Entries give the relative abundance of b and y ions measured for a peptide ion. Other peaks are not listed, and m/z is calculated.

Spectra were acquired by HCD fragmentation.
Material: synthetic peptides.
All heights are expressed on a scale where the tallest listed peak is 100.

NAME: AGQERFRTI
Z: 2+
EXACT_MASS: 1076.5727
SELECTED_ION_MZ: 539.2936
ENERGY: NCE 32
|M/Z|Relative|label|
|---:|---:|---:|
|129.0659|35|b2|
|132.1019|22|y1|
|233.1496|38|y2|
|257.1244|18|b3|
|346.7137|70|y5^2|
|386.1670|13|b4|
|389.2507|23|y3|
|411.2350|11|y6^2|
|423.2225|100|b7^2|
|473.7463|47|b8^2|
|503.7751|10|y8^2|
|536.3191|62|y4|
|542.2681|33|b5|
|689.3365|13|b6|
$$$$

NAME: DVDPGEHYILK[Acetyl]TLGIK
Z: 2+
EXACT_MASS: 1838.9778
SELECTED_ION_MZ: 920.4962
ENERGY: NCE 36
|M/Z|Relative|label|
|---:|---:|---:|
|147.1128|75|y1|
|215.1026|31|b2|
|260.1969|29|y2|
|317.2183|77|y3|
|330.1296|15|b3|
|430.3024|46|y4|
|484.2038|3|b5|
|531.3501|47|y5|
|613.2464|9|b6|
|614.3766|35|y10^2|
|701.4556|38|y6|
|707.4086|12|y12^2|
|750.3053|30|b7|
|755.9351|100|y13^2|
|814.5397|55|y7|
|913.3687|30|b8|
|927.6237|67|y8|
|1026.4528|29|b9|
|1090.6870|65|y9|
|1139.5367|20|b10|
|1227.7460|22|y10|
|1309.6423|8|b11|
|1356.7886|3|y11|
|1413.8101|4|y12|
|1510.8628|7|y13|
$$$$

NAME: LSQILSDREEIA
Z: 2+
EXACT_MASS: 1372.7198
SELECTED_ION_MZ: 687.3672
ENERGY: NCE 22
|M/Z|Relative|label|
|---:|---:|---:|
|201.1234|5|b2|
|203.1390|29|y2|
|329.1819|37|b3|
|332.1816|2|y3|
|442.2660|37|b4|
|461.2242|2|y4|
|521.7800|3|b9^2|
|555.3501|23|b5|
|586.3013|100|b10^2|
|587.3091|21|y10^2|
|630.8251|5|y11^2|
|642.3821|4|b6|
|642.8433|73|b11^2|
|732.3522|13|y6|
|757.4091|1|b7|
|819.3843|50|y7|
|913.5101|3|b8|
|932.4683|48|y8|
|1042.5527|5|b9|
|1045.5524|21|y9|
|1171.5953|45|b10|
|1173.6110|3|y10|
|1260.6431|3|y11|
$$$$

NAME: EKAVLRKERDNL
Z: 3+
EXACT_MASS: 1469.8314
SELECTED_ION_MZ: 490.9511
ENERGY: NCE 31
|M/Z|Relative|label|
|---:|---:|---:|
|258.1448|1|b2|
|329.1819|1|b3|
|465.7594|5|y7^2|
|522.3015|18|y8^2|
|571.8356|20|y9^2|
|607.3542|100|y10^2|
|613.3542|2|b10^2|
|670.3757|2|b11^2|
|671.4017|5|y11^2|
|774.4105|1|y6|
$$$$

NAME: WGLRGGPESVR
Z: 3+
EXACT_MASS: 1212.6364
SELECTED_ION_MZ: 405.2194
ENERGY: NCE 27
|M/Z|Relative|label|
|---:|---:|---:|
|175.1190|2|y1|
|294.1610|2|y5^2|
|361.2194|5|y3|
|429.2330|1|y8^2|
|485.7751|9|y9^2|
|490.2620|2|y4|
|514.2858|100|y10^2|
|587.3148|1|y5|
|701.3577|2|y7|
$$$$

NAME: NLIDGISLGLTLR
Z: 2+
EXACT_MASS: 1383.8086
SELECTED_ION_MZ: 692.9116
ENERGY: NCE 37
|M/Z|Relative|label|
|---:|---:|---:|
|175.1190|14|y1|
|228.1343|53|b2|
|288.2030|4|y2|
|341.2183|20|b3|
|389.2507|6|y3|
|502.3347|3|y4|
|513.2667|3|b5|
|559.3562|22|y5|
|672.4403|12|y6|
|759.4723|57|y7|
|872.5564|11|y8|
|929.5778|72|y9|
|1044.6047|100|y10|
|1157.6888|54|y11|
$$$$

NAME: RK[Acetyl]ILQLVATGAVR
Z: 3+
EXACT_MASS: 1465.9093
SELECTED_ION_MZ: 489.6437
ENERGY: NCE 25
|M/Z|Relative|label|
|---:|---:|---:|
|175.1190|2|y1|
|252.1505|3|y5^2|
|277.1947|6|b4^2|
|287.6690|2|y6^2|
|337.2032|4|y7^2|
|341.2239|32|b5^2|
|345.2245|3|y3|
|397.7660|41|b6^2|
|402.2459|29|y4|
|440.2980|11|b3|
|447.3002|20|b7^2|
|482.8188|9|b8^2|
|503.2936|42|y5|
|533.3426|4|b9^2|
|553.3820|16|b4|
|574.3307|100|y6|
|673.3992|32|y7|
|681.4406|61|b5|
|786.4832|15|y8|
|794.5247|65|b6|
|893.5931|7|b7|
|964.6302|2|b8|
$$$$

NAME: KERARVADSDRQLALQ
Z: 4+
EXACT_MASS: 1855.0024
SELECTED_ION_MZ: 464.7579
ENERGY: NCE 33
|M/Z|Relative|label|
|---:|---:|---:|
|147.0764|47|y1|
|260.1605|4|y2|
|321.1957|2|b5^2|
|406.2485|1|b7^2|
|428.8971|4|b11^3|
|463.7620|13|b8^2|
|471.5833|18|b12^3|
|509.2780|32|b13^3|
|532.9570|100|b14^3|
|533.6289|41|y14^3|
|564.7914|4|b10^2|
|570.6517|50|b15^3|
|642.8420|1|b11^2|
|763.4133|1|b13^2|
|798.9319|6|b14^2|
|799.9397|3|y14^2|
$$$$